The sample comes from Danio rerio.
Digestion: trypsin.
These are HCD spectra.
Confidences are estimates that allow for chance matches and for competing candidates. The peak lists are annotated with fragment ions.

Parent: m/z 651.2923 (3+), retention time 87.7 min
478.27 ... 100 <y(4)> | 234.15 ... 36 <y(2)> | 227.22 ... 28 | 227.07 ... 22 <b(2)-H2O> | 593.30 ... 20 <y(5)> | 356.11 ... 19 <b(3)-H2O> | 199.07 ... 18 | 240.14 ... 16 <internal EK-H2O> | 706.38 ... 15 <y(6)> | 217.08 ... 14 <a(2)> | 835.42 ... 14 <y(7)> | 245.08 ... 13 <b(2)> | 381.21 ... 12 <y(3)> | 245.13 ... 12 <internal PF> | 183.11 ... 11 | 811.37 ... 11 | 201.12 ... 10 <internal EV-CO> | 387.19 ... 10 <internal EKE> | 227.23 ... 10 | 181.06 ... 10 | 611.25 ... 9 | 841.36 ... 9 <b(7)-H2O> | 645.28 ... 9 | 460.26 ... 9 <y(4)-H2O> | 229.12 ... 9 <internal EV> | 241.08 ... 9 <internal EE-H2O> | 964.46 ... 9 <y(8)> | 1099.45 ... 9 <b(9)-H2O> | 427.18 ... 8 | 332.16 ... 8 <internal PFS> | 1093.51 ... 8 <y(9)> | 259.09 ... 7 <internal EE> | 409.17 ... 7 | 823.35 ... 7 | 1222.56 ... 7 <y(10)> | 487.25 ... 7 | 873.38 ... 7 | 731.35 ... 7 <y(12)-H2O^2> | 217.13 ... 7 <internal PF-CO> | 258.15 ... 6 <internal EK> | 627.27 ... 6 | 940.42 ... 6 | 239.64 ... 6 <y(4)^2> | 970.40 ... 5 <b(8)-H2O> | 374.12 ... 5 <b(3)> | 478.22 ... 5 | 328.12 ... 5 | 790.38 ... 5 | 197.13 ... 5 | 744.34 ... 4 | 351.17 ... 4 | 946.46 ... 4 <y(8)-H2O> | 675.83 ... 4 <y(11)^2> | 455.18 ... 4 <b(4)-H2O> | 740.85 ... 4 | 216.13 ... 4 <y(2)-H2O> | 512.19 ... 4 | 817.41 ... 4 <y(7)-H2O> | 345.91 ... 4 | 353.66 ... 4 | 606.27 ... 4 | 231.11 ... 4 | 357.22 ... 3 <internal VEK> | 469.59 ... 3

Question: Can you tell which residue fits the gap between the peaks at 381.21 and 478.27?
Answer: Gap of 97.06 observed, consistent with residue mass 97.05 for proline (P).

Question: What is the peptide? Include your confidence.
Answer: EDEVEKEEEELDPFSK, 99%

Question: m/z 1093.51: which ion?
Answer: m/z 1093.51, ion y(9), the last 9 residues (EEELDPFSK), charge 1+.

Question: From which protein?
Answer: Zinc finger protein 318 isoform X1 (znf318, A0AC58H3P5), residues 1354 to 1369.

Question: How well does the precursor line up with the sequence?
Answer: The theoretical value, m/z 651.2933, yields a relative error of -1.6 ppm.

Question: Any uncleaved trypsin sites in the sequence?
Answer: 1 altogether: after K6.